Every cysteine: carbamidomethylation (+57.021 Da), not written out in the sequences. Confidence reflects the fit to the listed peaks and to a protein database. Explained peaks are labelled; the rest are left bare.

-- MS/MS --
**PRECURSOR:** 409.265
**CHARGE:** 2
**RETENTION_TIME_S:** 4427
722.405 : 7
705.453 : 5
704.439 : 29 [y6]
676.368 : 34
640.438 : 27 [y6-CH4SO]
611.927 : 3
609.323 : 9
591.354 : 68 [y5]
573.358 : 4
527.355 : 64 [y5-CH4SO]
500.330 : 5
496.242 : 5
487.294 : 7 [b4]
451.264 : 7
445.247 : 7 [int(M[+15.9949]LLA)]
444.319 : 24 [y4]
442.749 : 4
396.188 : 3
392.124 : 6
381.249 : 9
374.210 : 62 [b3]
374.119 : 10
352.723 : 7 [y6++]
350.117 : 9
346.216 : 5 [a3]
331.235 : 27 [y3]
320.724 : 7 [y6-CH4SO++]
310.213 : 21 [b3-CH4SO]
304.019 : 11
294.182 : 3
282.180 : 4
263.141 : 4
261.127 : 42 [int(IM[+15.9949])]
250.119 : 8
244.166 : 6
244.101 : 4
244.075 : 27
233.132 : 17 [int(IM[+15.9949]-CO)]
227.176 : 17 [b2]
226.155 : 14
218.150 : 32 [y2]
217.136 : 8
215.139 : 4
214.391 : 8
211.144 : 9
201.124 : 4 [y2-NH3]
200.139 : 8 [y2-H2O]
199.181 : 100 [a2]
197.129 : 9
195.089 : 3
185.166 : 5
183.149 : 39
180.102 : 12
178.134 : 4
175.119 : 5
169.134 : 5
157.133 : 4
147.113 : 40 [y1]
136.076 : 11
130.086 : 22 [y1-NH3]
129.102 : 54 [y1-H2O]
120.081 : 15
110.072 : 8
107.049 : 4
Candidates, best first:
1. LIM[+15.9949]LLAK	99%
Elemental formula: C38H72N8O9S
Calculated monoisotopic mass: 816.5143 Da
Share of listed intensity explained: 66%
Backbone bonds with an ion: 6 of 6
Protein's organism: Helicobacter cinaedi
Neutral mass: 816.515 Da

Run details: Sample source (organism): Helicobacter cinaedi CCUG 18818 = ATCC BAA-847. Conditions of this sample: strain: ATCC BAA-847. Peptides were generated by digestion with trypsin. The instrument in this experiment was Q Exactive HF.